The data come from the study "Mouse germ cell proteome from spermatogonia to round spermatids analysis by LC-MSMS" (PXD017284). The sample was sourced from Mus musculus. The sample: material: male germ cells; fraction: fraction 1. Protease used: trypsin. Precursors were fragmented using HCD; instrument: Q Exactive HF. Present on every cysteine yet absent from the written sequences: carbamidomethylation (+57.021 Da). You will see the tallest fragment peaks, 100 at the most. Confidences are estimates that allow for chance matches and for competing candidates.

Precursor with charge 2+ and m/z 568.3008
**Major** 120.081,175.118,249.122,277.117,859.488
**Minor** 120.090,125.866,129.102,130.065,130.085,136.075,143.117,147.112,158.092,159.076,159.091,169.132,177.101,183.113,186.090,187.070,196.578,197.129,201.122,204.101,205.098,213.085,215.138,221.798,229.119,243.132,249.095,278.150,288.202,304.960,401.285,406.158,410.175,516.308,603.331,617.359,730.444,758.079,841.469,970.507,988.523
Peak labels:
| m/z | ion |
|---|---|
| 175.118 | y1 |
| 288.202 | y2 |
| 401.285 | y3 |
| 516.308 | y4 |
| 617.359 | y5 |
| 730.444 | y6 |
| 859.488 | y7 |
| 988.523 | y8 |
| 277.117 | b2 |
| 406.158 | b3 |
| 158.092 | y1-17 |
| 841.469 | y7-18 |
| 970.507 | y8-18 |
| 249.122 | a2 |
| 197.129 | LT-18 internal |
| 201.122 | N[+0.9840]L-28 internal |
| 215.138 | LT internal |
| 229.119 | N[+0.9840]L internal |
| 243.132 | EL internal |
| 120.081 | immonium F |
Likeliest peptide: FEELTN[+0.9840]LIR
Probability correct: 99%
Also possible: -
Elemental formula: C51H82N12O17; Matched intensity: 75%; Backbone bonds with an ion: 8 of 8; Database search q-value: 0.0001; Protein: Eukaryotic translation initiation factor 3 subunit C (Eif3c, Q8R1B4); Location: 57-65; Organism: Mus musculus